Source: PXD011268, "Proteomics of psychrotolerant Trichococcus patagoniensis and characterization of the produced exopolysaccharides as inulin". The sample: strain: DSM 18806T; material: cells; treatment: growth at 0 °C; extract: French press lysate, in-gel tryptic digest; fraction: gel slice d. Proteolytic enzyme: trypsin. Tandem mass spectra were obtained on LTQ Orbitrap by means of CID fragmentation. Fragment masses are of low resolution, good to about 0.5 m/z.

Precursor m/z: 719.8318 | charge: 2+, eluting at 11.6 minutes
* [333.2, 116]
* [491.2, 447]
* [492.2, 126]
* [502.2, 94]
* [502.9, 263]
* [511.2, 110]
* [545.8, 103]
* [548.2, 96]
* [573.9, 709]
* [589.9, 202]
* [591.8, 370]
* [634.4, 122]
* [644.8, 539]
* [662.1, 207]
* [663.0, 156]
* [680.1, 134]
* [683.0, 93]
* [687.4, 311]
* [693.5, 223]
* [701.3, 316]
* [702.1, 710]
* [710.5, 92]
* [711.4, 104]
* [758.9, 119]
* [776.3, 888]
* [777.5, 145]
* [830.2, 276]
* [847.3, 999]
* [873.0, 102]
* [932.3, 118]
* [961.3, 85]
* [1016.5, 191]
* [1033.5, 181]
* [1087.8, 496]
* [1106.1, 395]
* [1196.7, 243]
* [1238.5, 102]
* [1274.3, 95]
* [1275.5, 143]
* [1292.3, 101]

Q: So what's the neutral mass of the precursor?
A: Neutral mass = 2 × (m/z − 1.00728) = 1437.649 Da.

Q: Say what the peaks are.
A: 333.2 = y3+ +SVK, 548.2 = y6+ +SGA, 662.1 = y7+ +N, 776.3 = y8+ +N, 847.3 = y9+ +A, 1033.5 = y11+ +DA, 1292.3 = b13+, 830.2 = y9-NH3+, 589.9 = y12-H2O++, 502.9 = b4-H2O+, 961.3 = b9-NH3+, 1274.3 = b13-H2O+, 1275.5 = b13-NH3+, 777.5 = y8+ isotope

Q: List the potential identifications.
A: EIM[Dioxidation]DAANNSGASVK (prob. 90%)